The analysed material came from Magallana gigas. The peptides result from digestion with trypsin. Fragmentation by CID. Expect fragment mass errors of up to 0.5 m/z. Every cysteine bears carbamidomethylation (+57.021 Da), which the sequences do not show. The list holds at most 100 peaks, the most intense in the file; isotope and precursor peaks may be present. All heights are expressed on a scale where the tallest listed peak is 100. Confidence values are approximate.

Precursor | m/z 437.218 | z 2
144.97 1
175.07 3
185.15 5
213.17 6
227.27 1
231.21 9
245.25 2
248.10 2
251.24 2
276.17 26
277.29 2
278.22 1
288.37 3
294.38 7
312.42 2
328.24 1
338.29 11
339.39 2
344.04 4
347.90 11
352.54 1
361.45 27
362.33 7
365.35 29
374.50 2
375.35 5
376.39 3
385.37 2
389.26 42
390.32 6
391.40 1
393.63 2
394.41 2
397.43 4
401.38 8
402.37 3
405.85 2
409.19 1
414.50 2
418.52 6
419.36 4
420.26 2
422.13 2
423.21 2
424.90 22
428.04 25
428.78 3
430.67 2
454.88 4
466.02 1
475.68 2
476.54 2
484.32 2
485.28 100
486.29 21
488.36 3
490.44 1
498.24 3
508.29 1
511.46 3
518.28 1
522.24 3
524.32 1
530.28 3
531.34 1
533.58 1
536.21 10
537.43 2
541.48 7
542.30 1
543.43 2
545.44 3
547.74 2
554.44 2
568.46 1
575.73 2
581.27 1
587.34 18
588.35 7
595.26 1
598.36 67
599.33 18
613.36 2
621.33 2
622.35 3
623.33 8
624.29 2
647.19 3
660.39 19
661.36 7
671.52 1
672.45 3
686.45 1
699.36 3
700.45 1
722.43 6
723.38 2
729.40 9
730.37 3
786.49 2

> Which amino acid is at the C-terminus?
The residue is arginine (R).

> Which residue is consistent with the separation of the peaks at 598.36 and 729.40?
Measured gap 131.04 versus residue mass 131.04: a match to methionine (M).

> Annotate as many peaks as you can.
175.07 -> y1 +R, 338.29 -> y2 +Y, 485.28 -> y3 +F, 598.36 -> y4 +I, 729.40 -> y5 +M, 365.35 -> y5^2, 276.17 -> b3 +SGM, 389.26 -> b4 +I, 536.21 -> b5 +F, 699.36 -> b6 +Y, 428.04 -> parent-18^2, 390.32 -> b4+i, 486.29 -> y3+i, 599.33 -> y4+i, 700.45 -> b6+i, 730.37 -> y5+i

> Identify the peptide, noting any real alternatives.
SGMIFYR, probability 0.99